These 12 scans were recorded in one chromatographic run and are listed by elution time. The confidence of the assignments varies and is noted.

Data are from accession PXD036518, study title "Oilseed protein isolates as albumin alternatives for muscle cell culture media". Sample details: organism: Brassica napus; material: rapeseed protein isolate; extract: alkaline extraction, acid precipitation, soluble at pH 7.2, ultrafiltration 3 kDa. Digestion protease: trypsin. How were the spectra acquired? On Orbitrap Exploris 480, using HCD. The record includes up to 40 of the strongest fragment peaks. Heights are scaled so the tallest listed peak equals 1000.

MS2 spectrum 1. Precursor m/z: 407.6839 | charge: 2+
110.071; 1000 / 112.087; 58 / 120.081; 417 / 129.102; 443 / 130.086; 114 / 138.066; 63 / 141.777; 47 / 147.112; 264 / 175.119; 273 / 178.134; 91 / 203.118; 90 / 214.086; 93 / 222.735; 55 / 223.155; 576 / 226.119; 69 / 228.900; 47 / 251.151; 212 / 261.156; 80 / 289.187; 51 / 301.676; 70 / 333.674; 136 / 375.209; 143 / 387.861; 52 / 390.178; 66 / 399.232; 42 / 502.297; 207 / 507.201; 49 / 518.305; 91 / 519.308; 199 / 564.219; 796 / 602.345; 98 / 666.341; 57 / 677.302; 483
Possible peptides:
- HIGGC(+57.02)DR (moderate)
Peak annotations: 110.071 -> H immonium, 112.087 -> R-NH3 immonium, 175.119 -> y1, 223.155 -> a2, 251.151 -> b2, 507.201 -> y4, 564.219 -> y5, 677.302 -> y6

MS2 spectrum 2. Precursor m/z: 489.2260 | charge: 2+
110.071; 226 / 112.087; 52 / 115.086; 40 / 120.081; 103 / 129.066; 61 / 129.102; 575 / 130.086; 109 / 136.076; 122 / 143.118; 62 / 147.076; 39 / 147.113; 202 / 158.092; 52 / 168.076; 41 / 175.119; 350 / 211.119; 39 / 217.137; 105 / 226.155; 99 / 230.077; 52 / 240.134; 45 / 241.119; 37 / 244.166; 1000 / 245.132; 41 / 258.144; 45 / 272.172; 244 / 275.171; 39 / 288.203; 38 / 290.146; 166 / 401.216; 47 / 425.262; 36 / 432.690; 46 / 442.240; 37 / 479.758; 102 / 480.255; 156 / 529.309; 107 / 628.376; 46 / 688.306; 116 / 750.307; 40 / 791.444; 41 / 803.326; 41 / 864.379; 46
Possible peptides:
- ARVDMDDR (moderate)
Peak annotations: 112.087 -> R-NH3 immonium, 158.092 -> y1-NH3, 175.119 -> y1, 211.119 -> b2-NH3, 290.146 -> y2, 442.240 -> b4, 688.306 -> b6, 750.307 -> y6, 803.326 -> b7

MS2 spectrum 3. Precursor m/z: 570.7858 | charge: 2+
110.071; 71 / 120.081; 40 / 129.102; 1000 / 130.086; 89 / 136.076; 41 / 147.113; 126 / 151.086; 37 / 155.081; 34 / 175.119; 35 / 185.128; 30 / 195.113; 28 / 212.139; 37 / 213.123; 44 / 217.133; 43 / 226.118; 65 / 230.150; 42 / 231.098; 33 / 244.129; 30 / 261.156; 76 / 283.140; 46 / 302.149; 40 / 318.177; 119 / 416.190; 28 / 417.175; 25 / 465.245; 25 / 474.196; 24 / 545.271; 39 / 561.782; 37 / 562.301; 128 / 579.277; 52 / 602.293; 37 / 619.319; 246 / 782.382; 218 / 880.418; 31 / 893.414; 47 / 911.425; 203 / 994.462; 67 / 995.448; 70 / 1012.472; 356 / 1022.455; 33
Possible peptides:
- KGGNLSEHGNK (weak)
Peak annotations: 110.071 -> H immonium, 129.102 -> y1-H2O, 130.086 -> y1-NH3, 147.113 -> y1, 226.118 -> b3-NH3, 244.129 -> y2-NH3, 261.156 -> y2, 318.177 -> y3, 561.782 -> precursor-H2O²⁺, 880.418 -> b9, 994.462 -> b10, 995.448 -> y10-NH3, 1012.472 -> y10

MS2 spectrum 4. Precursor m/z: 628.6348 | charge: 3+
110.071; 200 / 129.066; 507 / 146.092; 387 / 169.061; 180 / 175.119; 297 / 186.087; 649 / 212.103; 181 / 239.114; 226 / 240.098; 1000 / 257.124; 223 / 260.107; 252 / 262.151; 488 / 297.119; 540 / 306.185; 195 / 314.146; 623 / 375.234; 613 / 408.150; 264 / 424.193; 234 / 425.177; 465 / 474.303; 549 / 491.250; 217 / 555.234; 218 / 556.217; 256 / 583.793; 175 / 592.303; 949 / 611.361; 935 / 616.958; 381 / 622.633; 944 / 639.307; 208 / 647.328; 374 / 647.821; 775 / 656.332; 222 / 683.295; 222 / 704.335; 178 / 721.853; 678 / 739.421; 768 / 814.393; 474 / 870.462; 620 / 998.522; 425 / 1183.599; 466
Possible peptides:
- QQGQMQGQQMQHVISR (very strong)
Mods: none; Elemental formula: C75H126N28O25S2; Theoretical neutral mass: 1882.8890 Da; Intensity explained: 87%
Peak annotations: 110.071 -> H immonium, 175.119 -> y1, 186.087 -> int(QG), 239.114 -> b2-H2O, 240.098 -> b2-NH3, 257.124 -> b2, 260.107 -> int(QM), 262.151 -> y2, 297.119 -> b3-NH3, 306.185 -> y5²⁺, 314.146 -> b3, 375.234 -> y3, 424.193 -> b4-H2O, 425.177 -> b4-NH3, 474.303 -> y4, 491.250 -> y8-NH3²⁺, 555.234 -> b5-H2O, 556.217 -> b5-NH3, 583.793 -> y10-NH3²⁺, 592.303 -> y10²⁺, 611.361 -> y5, 622.633 -> precursor-H2O³⁺, 647.328 -> y11-H2O²⁺, 647.821 -> y11-NH3²⁺, 656.332 -> y11²⁺, 683.295 -> b6-H2O, 721.853 -> y12²⁺, 739.421 -> y6, 814.393 -> y14²⁺, 870.462 -> y7, 998.522 -> y8, 1183.599 -> y10

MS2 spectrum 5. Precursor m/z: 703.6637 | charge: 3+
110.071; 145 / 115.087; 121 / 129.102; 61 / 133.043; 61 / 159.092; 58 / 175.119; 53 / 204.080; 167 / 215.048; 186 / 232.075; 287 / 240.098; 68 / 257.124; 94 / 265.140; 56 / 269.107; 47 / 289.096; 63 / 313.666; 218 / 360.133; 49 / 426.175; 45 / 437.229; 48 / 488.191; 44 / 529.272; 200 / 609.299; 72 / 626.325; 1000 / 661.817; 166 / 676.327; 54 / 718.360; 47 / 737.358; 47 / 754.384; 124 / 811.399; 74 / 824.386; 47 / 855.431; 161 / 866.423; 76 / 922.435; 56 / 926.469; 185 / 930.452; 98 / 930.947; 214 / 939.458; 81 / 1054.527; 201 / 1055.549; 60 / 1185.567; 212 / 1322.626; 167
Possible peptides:
- AC(+57.02)QQWIHMQATQPPSGP(+15.99)R (weak)
- AC(+57.02)QQWIHMQATQPP(+15.99)SGPR (weak)
The doubt is over which residue is modified.
Peak annotations (best match): 110.071 -> H immonium, 133.043 -> C(cam) immonium, 159.092 -> W immonium, 175.119 -> y1, 204.080 -> a2, 232.075 -> b2, 257.124 -> int(QQ), 265.140 -> y5²⁺, 269.107 -> int(HM), 289.096 -> int(C(+57.02)Q), 313.666 -> y6²⁺, 360.133 -> b3, 437.229 -> int(WIH), 488.191 -> b4, 529.272 -> y5, 609.299 -> y6-NH3, 626.325 -> y6, 661.817 -> y12²⁺, 718.360 -> y13²⁺, 737.358 -> y7-NH3, 754.384 -> y7, 811.399 -> y14²⁺, 855.431 -> y8, 866.423 -> y15-H2O²⁺, 926.469 -> y9, 930.452 -> y16-H2O²⁺, 930.947 -> y16-NH3²⁺, 939.458 -> y16²⁺, 1054.527 -> y10, 1185.567 -> y11, 1322.626 -> y12

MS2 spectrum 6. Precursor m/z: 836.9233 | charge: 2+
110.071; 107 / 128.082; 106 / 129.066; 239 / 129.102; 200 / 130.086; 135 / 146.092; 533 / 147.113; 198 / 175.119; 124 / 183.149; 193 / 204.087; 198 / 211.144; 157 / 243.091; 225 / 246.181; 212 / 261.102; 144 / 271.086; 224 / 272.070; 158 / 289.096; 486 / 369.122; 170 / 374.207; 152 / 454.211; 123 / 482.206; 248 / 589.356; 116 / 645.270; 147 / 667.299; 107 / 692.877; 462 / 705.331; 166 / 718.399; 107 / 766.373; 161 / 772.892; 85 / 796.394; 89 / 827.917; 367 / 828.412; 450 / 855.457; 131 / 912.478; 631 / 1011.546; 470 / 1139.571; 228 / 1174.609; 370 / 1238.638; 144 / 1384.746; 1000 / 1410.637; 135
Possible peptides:
- QC(+57.02)PLYVGHETLEVK (very strong)
Mods: carbamidomethylation on C2; Elemental formula: C74H117N19O23S; Theoretical neutral mass: 1671.8290 Da; Intensity explained: 77%
Peak annotations: 110.071 -> H immonium, 129.102 -> y1-H2O, 130.086 -> y1-NH3, 147.113 -> y1, 183.149 -> int(PL-CO), 211.144 -> int(PL), 246.181 -> y2, 261.102 -> a2, 271.086 -> b2-H2O, 272.070 -> b2-NH3, 289.096 -> b2, 369.122 -> b3-NH3, 374.207 -> int(PLY), 482.206 -> b4-NH3, 589.356 -> y5, 645.270 -> b5-NH3, 692.877 -> y12²⁺, 705.331 -> b12-H2O²⁺, 718.399 -> y6, 772.892 -> y13²⁺, 827.917 -> precursor-H2O²⁺, 828.412 -> precursor-NH3²⁺, 855.457 -> y7, 912.478 -> y8, 1011.546 -> y9, 1174.609 -> y10, 1384.746 -> y12, 1410.637 -> b12-NH3

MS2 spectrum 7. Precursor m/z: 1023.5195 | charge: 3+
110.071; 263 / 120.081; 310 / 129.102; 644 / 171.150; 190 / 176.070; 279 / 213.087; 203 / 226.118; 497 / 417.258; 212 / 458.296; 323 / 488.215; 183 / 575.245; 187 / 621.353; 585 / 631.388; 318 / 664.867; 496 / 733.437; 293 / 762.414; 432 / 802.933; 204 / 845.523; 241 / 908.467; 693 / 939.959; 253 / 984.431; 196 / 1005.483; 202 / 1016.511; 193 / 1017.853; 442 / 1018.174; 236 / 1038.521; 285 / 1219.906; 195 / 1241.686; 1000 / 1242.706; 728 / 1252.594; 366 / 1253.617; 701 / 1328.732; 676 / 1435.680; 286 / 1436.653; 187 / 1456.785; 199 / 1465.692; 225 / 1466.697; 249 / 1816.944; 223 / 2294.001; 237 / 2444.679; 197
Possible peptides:
- KATTFNVFESQPDFQSPNGQTITINRK (strong)
Mods: none; Elemental formula: C135H210N38O44; Theoretical neutral mass: 3067.5363 Da; Intensity explained: 63%
Peak annotations: 120.081 -> F immonium, 129.102 -> y1-H2O, 213.087 -> int(PD), 226.118 -> int(QP), 417.258 -> y3, 488.215 -> int(QPDF), 575.245 -> int(PDFQS), 621.353 -> y11²⁺, 631.388 -> y5, 664.867 -> y12²⁺, 762.414 -> b7, 845.523 -> y7, 908.467 -> y16²⁺, 1017.853 -> precursor-NH3³⁺, 1038.521 -> b9, 1241.686 -> y11, 1253.617 -> b11, 1328.732 -> y12, 1456.785 -> y13, 1465.692 -> b13, 1466.697 -> b13+i

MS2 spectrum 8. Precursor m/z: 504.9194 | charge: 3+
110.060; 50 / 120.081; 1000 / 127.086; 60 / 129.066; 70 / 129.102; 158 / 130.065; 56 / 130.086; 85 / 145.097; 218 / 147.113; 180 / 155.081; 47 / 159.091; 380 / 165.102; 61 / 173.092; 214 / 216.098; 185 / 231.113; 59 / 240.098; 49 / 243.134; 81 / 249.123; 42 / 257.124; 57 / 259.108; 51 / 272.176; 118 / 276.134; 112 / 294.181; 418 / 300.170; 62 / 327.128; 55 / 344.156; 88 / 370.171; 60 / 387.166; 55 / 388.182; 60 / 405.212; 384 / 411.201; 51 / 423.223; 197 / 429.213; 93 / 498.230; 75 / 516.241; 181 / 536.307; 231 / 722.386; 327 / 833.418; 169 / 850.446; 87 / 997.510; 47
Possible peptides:
- ATSQQFQWIEFK (very strong)
Mods: none; Elemental formula: C71H101N17O20; Theoretical neutral mass: 1511.7409 Da; Intensity explained: 90%
Peak annotations: 120.081 -> F immonium, 129.102 -> y1-H2O, 130.086 -> y1-NH3, 145.097 -> a2, 147.113 -> y1, 155.081 -> b2-H2O, 159.091 -> W immonium, 173.092 -> b2, 216.098 -> int(SQ), 243.134 -> int(IE), 257.124 -> int(QQ), 272.176 -> int(WI-CO), 276.134 -> int(QF), 294.181 -> y2, 300.170 -> int(WI), 344.156 -> int(SQQ), 370.171 -> b4-H2O, 388.182 -> b4, 405.212 -> y3-H2O, 411.201 -> int(WIE-H2O), 423.223 -> y3, 429.213 -> int(WIE), 498.230 -> b5-H2O, 516.241 -> b5, 536.307 -> y4, 722.386 -> y5, 833.418 -> y6-NH3, 850.446 -> y6, 997.510 -> y7

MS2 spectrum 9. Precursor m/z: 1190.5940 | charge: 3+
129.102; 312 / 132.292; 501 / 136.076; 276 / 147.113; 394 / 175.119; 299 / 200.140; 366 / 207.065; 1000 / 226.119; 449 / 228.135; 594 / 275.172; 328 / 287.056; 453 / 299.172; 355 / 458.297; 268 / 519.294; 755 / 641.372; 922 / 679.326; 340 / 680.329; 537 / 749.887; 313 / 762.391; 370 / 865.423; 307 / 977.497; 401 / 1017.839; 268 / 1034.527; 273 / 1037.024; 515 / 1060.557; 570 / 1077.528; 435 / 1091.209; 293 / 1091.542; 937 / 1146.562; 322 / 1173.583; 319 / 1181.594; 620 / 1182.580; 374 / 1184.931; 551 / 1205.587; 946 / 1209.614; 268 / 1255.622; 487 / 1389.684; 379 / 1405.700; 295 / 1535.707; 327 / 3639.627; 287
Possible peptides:
- NLAPVHEGGGKPPQDPLSSAIDAHFGSLEELMQK (strong)
Mods: none; Elemental formula: C156H245N43O51S; Theoretical neutral mass: 3568.7620 Da; Intensity explained: 45%
Peak annotations: 129.102 -> y1-H2O, 147.113 -> y1, 200.140 -> a2, 228.135 -> b2, 275.172 -> y2, 299.172 -> b3, 519.294 -> y4, 977.497 -> y8, 1034.527 -> y9, 1037.024 -> y19²⁺, 1060.557 -> b11, 1091.209 -> y31³⁺, 1091.542 -> y31³⁺+i, 1181.594 -> y10, 1184.931 -> precursor-NH3³⁺, 1255.622 -> y23²⁺, 1389.684 -> y12

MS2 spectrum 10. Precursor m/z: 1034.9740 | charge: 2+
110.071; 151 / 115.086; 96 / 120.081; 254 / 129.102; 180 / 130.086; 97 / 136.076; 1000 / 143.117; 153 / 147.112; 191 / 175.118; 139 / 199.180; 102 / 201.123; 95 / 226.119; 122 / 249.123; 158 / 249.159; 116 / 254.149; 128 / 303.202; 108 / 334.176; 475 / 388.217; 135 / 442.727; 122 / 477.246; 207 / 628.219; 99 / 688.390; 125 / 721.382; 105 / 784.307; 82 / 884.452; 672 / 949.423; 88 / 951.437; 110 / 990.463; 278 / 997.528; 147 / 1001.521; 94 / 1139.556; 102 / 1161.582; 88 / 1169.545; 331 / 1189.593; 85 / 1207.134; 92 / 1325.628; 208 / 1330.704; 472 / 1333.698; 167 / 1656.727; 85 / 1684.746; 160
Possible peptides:
- VGPMGGNMGVAFDDGVFDGVK (strong)
Mods: none; Elemental formula: C90H137N23O29S2; Theoretical neutral mass: 2067.9394 Da; Intensity explained: 26%
Peak annotations: 120.081 -> F immonium, 129.102 -> a2, 130.086 -> y1-NH3, 147.112 -> y1, 254.149 -> b3, 303.202 -> y3, 721.382 -> y7, 784.307 -> b9-NH3, 951.437 -> y9, 1169.545 -> y11, 1325.628 -> y13, 1684.746 -> y17

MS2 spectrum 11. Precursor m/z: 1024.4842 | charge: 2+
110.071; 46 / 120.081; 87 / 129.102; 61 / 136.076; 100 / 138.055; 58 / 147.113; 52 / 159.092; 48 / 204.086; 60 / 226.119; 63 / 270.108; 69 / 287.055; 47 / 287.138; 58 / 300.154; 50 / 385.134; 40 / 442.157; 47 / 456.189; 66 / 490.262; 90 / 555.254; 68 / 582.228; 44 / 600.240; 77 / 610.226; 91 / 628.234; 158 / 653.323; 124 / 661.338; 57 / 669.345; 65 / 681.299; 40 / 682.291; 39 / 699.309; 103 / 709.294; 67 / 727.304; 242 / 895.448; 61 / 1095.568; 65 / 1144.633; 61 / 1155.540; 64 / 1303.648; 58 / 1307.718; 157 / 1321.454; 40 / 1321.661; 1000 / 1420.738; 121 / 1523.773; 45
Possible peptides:
- DGPDGWVPESIEIYAQGSK (very strong)
Mods: none; Elemental formula: C91H134N22O32; Theoretical neutral mass: 2046.9535 Da; Intensity explained: 75%
Peak annotations: 129.102 -> y1-H2O, 136.076 -> Y immonium, 147.113 -> y1, 159.092 -> W immonium, 270.108 -> b3, 385.134 -> b4, 442.157 -> b5, 456.189 -> int(PDGW), 490.262 -> y5, 555.254 -> int(PDGWV), 600.240 -> a6, 610.226 -> b6-H2O, 628.234 -> b6, 653.323 -> y6, 661.338 -> y12²⁺, 669.345 -> int(PESIEI), 699.309 -> a7, 709.294 -> b7-H2O, 727.304 -> b7, 895.448 -> y8, 1095.568 -> y10, 1303.648 -> y12-H2O, 1321.661 -> y12, 1420.738 -> y13

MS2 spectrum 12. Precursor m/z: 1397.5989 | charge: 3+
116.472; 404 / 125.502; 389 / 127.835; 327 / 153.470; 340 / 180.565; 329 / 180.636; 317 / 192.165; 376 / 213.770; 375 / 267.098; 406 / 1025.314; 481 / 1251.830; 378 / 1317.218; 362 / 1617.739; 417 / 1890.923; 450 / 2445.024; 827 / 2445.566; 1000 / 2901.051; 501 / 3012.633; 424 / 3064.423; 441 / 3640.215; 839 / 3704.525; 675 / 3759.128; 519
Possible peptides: not identified